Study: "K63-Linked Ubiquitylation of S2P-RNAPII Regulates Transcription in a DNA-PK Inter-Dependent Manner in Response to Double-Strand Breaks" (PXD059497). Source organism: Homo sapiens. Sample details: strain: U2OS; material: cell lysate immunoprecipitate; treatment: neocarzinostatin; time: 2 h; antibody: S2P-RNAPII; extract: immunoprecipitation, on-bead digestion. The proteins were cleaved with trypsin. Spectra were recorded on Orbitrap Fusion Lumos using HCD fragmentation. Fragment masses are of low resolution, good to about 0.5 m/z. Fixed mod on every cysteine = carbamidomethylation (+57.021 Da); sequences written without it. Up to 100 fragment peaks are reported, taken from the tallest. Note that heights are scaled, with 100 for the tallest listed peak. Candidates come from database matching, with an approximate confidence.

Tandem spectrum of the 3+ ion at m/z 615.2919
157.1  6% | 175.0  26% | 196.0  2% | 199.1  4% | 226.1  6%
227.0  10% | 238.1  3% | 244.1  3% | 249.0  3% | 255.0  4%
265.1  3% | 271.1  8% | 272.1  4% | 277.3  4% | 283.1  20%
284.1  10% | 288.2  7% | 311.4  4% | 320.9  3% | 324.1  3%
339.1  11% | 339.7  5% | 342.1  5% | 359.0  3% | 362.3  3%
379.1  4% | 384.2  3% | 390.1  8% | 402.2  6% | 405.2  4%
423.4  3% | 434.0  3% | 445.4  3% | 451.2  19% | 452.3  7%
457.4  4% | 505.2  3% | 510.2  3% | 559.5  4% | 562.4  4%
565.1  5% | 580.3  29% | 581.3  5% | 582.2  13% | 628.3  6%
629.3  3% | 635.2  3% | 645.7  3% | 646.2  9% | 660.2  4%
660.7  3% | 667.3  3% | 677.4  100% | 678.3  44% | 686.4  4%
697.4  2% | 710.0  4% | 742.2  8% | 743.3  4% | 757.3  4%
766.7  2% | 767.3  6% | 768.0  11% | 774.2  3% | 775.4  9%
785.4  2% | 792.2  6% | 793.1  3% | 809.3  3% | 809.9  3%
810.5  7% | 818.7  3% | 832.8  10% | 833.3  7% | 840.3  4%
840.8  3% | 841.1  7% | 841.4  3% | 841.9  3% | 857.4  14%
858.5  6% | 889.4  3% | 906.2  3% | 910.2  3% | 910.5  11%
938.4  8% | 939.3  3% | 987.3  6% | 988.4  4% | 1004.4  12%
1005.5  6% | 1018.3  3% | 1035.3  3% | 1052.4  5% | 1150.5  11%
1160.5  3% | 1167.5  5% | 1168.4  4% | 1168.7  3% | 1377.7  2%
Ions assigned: 175.0 -> y1 +R; 288.2 -> y2 +I; 451.2 -> y3 +Y; 580.3 -> y4 +E; 677.4 -> y5 +P; 710.0 -> y11^2+; 582.2 -> b4; 809.3 -> b6 +IN; 938.4 -> b7 +E; 1052.4 -> b8 +N; 1167.5 -> b9 +D; 697.4 -> b11^2+ +PE; 775.4 -> y6-17; 1150.5 -> b9-17; 283.1 -> a2; 339.1 -> y5^2+ or b5-18^2+; 452.3 -> y3 M+1; 581.3 -> y4 M+1; 678.3 -> y5 M+1; 939.3 -> b7 M+1; 1168.4 -> b9 M+1
Rank 1: YFDRINENDPEYIR (prob. 99%)
Modifications: none; Elemental formula: C82H118N22O27; Precursor mass error: +0.1 ppm; Intensity explained: 47%; Neutral mass: 1842.854 Da; Order not fixed by the main ion series: Y1-D3, I5-N6